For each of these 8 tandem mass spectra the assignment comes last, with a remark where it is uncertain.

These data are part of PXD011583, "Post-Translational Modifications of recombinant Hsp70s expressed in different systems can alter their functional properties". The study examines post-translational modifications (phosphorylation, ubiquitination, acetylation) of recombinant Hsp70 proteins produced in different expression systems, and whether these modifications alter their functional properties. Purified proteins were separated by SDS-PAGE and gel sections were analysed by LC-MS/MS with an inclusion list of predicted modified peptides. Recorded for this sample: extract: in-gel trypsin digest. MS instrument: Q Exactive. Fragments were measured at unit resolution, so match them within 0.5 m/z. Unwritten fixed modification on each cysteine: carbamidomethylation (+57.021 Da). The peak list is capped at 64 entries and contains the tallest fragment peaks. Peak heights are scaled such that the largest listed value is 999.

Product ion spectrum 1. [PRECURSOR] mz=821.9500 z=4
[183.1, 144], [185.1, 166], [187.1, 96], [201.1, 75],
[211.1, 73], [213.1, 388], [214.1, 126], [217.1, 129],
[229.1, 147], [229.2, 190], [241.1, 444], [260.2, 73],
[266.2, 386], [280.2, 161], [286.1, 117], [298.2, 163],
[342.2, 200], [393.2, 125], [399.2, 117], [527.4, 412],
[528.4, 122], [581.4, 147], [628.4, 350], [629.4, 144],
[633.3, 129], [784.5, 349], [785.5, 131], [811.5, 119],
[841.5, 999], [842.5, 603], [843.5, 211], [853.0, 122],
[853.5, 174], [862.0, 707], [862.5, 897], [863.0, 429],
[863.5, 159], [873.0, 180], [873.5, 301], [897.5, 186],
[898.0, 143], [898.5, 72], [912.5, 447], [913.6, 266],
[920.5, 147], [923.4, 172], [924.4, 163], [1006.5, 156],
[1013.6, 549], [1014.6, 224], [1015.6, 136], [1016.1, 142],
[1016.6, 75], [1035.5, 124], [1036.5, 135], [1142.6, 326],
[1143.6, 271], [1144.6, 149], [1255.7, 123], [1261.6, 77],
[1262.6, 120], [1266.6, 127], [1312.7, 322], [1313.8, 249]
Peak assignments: -
Proposed peptide: no reliable match

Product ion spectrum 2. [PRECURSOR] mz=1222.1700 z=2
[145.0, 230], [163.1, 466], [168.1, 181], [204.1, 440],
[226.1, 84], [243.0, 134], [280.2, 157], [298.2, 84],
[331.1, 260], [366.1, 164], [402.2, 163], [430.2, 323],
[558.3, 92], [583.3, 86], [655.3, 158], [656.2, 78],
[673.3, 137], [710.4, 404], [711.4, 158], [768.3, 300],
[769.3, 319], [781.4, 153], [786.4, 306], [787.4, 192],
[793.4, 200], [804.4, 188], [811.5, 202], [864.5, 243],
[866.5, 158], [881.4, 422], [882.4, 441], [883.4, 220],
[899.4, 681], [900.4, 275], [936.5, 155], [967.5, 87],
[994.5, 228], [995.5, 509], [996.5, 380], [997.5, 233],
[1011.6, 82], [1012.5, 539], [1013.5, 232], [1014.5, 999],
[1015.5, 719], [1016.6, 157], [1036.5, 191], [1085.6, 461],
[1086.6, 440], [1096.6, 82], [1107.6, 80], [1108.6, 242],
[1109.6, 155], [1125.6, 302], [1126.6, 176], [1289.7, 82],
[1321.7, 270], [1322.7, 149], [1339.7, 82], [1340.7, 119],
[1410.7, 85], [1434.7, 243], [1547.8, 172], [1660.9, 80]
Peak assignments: -
Proposed peptide: unknown

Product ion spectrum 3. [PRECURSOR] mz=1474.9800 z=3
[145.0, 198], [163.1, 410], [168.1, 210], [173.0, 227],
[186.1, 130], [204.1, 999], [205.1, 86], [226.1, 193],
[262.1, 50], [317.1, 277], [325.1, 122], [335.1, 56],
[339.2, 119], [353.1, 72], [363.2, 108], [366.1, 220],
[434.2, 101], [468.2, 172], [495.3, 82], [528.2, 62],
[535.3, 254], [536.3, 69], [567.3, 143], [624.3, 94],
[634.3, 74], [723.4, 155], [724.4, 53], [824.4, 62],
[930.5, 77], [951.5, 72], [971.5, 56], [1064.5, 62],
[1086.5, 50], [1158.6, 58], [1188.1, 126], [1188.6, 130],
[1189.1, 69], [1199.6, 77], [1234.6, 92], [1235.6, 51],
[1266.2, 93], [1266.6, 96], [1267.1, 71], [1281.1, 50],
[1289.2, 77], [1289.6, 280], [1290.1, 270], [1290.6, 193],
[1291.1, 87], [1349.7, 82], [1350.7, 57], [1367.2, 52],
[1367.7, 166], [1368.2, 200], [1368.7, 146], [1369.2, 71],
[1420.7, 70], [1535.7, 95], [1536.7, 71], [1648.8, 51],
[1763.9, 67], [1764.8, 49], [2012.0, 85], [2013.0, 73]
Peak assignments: -
Proposed peptide: no reliable match

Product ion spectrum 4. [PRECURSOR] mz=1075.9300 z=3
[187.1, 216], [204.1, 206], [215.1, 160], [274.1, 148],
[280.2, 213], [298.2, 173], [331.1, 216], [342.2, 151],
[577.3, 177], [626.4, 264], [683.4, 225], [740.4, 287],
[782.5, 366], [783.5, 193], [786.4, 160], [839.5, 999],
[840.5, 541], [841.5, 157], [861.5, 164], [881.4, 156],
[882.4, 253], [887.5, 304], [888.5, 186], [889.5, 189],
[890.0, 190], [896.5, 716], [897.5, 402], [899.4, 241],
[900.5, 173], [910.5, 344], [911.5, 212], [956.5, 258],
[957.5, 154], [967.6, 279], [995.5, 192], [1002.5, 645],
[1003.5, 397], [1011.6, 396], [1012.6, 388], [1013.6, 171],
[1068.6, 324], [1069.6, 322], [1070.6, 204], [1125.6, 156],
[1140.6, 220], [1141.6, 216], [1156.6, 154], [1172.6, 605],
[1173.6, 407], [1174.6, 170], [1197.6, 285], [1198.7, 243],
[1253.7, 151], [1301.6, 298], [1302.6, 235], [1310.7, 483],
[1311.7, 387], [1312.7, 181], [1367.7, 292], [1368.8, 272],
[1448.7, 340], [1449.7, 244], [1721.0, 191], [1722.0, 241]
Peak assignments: -
Proposed peptide: unidentified

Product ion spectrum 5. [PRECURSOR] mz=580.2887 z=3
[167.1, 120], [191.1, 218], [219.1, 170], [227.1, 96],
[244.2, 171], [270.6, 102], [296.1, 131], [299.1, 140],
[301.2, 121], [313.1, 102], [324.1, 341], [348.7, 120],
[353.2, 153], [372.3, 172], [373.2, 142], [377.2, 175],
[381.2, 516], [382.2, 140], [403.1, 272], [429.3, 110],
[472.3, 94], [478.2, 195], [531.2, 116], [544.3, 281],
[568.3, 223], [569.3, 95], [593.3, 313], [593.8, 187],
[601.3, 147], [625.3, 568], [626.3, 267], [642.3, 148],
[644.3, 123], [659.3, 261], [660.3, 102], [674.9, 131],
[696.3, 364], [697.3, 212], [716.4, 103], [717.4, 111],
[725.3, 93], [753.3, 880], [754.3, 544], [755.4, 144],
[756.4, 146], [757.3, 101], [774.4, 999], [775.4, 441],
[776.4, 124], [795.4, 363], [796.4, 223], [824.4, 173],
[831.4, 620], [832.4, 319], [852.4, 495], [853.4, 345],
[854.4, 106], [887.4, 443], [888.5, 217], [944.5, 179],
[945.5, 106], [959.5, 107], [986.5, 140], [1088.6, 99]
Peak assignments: -
Proposed peptide: no reliable match

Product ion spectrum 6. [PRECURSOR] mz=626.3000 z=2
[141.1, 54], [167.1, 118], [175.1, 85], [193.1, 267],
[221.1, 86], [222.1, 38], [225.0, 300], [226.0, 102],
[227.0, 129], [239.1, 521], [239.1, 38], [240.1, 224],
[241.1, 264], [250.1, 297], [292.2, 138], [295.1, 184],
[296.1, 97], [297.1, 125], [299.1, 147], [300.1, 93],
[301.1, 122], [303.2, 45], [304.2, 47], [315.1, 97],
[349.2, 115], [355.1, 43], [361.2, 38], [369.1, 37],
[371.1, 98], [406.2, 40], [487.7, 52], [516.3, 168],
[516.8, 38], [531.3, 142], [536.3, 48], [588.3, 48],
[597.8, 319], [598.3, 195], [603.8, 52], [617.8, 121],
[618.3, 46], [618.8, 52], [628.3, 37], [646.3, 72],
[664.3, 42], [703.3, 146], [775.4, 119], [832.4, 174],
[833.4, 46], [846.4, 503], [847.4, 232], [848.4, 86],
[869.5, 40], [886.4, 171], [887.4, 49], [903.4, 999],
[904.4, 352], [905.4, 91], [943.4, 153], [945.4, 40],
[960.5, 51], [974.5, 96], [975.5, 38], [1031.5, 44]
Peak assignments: -
Proposed peptide: unassigned

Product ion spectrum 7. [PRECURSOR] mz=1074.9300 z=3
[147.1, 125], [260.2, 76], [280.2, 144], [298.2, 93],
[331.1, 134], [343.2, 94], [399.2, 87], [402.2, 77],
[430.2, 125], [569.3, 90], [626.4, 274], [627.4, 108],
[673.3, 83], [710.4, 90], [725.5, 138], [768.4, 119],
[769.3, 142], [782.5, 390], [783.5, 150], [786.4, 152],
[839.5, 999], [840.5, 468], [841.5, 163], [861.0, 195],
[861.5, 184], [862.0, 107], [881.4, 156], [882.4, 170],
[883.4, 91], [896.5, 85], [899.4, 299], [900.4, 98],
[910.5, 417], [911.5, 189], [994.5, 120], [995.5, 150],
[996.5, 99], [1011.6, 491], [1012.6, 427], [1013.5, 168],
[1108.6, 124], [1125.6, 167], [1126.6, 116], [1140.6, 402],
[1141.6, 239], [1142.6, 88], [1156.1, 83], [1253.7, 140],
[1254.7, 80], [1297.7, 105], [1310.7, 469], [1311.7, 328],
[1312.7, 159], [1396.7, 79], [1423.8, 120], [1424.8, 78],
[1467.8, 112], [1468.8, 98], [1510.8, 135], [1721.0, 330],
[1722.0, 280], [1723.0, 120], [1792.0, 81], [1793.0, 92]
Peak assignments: -
Proposed peptide: none found

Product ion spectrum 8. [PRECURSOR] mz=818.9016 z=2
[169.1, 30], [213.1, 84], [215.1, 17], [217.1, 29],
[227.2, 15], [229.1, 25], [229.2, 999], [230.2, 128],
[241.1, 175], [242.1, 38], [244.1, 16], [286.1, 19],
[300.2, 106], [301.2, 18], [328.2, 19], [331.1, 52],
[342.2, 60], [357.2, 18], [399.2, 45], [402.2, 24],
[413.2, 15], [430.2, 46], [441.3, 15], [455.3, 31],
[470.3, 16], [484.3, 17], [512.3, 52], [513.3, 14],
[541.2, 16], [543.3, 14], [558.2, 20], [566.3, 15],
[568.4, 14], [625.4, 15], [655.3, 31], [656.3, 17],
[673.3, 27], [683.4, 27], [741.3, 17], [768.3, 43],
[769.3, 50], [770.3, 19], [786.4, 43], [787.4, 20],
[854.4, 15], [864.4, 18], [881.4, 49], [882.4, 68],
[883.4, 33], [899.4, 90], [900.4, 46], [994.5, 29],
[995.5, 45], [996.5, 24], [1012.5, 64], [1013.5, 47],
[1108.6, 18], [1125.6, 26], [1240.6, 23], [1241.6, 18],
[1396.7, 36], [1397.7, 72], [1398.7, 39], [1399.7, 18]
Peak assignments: -
Proposed peptide: none found